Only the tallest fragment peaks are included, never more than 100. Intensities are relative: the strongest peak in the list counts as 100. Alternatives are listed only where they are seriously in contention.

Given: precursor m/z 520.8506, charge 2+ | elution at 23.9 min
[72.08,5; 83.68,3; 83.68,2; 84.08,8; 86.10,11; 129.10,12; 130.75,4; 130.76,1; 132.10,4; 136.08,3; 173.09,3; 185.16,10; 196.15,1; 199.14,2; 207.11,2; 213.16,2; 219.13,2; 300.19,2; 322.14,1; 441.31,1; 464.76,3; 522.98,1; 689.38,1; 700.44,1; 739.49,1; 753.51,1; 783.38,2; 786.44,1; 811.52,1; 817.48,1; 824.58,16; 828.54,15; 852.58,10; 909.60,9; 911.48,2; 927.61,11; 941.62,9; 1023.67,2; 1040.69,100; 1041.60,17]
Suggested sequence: VIKRKNIGL
Estimated confidence: 0.98
Close rivals: nothing close
Intensity explained: 71%
Bonds covered: 6 of 8
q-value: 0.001
Interpreted peaks:
p: 1040.69
a7: 824.58
y7: 828.54
immonium L/I: 86.10
b7: 852.58
a2: 185.16
b8: 909.60
y8: 941.62
immonium K-NH3: 84.08
immonium V: 72.08
y1: 132.10
b2: 213.16
y6: 700.44
b6: 739.49
y7-NH3: 811.52

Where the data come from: The material is from Homo sapiens. Conditions of this sample: material: lung tumor tissue; clinical group: non-small cell lung carcinoma; extract: MHC class I immunoprecipitation (W6/32), eluted peptides. No protease was used to prepare these peptides. MS/MS acquired on orbitrap.